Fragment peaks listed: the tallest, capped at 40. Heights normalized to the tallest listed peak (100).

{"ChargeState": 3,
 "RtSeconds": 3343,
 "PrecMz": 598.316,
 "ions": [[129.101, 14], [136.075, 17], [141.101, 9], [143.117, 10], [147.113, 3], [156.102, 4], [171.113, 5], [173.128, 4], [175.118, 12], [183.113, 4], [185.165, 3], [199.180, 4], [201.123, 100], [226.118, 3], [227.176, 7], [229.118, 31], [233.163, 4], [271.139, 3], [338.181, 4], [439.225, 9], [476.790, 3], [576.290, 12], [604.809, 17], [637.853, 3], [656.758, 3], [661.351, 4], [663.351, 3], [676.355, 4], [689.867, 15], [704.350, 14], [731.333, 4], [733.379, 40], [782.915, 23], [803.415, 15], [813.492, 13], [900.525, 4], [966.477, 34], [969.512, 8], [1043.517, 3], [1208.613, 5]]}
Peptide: DIVSGLK[+114.0429]YVQHTYR (confident)
Modifications: a diglycine remnant of ubiquitin on K7; Chemical formula: C80H125N23O24; Calculated monoisotopic mass: 1791.9268 Da; Backbone bonds with an ion: 12 of 13; Source protein: Rho GDP-dissociation inhibitor 2 (Arhgdib, Q61599); Protein positions: 117-130; Neutral mass: 1791.926 Da; Stretches of unproven order: D1-I2
Peaks accounted for: 136.075 [Y immonium] | 143.117 [internal-GL-CO] | 171.113 [internal-GL] | 175.118 [y1] | 201.123 [a2] | 229.118 [b2] | 338.181 [y2] | 439.225 [y3] | 576.290 [y4] | 604.809 [y8++] | 661.351 [y9++] | 689.867 [y10++] | 704.350 [y5] | 733.379 [y11++] | 782.915 [y12++] | 803.415 [y6] | 966.477 [y7] | 1208.613 [y8]

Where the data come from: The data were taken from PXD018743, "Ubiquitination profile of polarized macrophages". Organism(s): Mus musculus. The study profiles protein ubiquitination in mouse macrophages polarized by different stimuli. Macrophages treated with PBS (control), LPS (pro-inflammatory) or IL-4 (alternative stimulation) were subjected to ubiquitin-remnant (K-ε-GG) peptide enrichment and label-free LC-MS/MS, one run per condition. The sample: material: macrophages; treatment: vehicle (PBS); extract: K-ε-GG ubiquitin remnant peptide enrichment. Proteins were proteolysed with trypsin. Fragmentation was carried out by HCD, with Q Exactive as the instrument.